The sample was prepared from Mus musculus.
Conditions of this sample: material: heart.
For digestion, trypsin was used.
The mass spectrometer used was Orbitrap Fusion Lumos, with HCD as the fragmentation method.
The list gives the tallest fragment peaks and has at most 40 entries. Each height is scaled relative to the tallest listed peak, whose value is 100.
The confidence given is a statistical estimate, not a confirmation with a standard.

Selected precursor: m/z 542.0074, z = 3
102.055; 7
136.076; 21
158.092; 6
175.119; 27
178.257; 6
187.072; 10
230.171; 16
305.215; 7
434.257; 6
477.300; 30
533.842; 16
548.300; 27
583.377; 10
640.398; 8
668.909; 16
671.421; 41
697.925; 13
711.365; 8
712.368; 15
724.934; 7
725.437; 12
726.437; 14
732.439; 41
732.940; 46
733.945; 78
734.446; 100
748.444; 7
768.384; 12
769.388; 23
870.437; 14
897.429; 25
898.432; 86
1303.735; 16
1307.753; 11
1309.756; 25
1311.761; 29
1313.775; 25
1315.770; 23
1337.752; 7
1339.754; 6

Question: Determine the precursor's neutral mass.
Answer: Take the m/z, subtract 1.00728, multiply what remains by 3, and you get 1623.000 Da.

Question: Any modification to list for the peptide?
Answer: Yes - a TMTpro tag on the N-terminus and a TMTpro tag on K2.

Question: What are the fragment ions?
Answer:
175.119 → y1 +R
671.421 → y6
477.300 → b3^2 +(+304.21)-TK(+304.21)D
533.842 → b4^2 +I
583.377 → b5^2 +V
640.398 → b6^2 +N
668.909 → b7^2 +G
158.092 → y1-NH3
305.215 → intact tag

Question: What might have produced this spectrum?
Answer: (+304.21)-TK(+304.21)DIVNGLR, probability 0.99

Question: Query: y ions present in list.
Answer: y1 and y6.